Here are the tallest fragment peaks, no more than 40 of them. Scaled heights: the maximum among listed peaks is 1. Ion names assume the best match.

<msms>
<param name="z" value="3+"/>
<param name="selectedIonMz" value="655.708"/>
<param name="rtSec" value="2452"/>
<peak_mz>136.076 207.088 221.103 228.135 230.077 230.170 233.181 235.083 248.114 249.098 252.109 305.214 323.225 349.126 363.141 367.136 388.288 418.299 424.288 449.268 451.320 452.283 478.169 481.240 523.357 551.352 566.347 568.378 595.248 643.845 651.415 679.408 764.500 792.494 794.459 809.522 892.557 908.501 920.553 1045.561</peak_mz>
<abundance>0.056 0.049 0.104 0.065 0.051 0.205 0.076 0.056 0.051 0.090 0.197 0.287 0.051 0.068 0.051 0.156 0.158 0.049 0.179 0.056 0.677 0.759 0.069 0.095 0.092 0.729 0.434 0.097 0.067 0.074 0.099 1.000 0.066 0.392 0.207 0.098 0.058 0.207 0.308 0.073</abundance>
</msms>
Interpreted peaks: y1 451.320; y2 566.347; y4 794.459; y5 908.501; y6 1045.561; b1 452.283; b2 551.352; b3 679.408; b4 792.494; b5 920.553; b8++ 643.845; a1 424.288; a2 523.357; a3 651.415; a4 764.500; a5 892.557; int(VQ) 228.135; int(ND) 230.077; int(HN) 252.109; int(HND) 367.136; whole tag 305.214
Potential peptides:
* [TMTpro]-FVQLQHNDIDK[TMTpro]: almost certain
PTMs: a TMTpro tag on the N-terminus and a TMTpro tag on K11
Theoretical neutral mass: 1964.0977 Da
Share of listed intensity explained: 80%
Cleavages seen: 10 of 10
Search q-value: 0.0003
Source protein: Cytoplasmic polyadenylation element binding protein 3 (Cpeb3, D4AD99)
Protein's organism: Rattus norvegicus

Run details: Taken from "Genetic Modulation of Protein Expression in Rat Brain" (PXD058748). Sample species: Rattus norvegicus. Recorded for this sample: material: whole brain. Enzyme: trypsin. These are HCD spectra acquired on Orbitrap Fusion.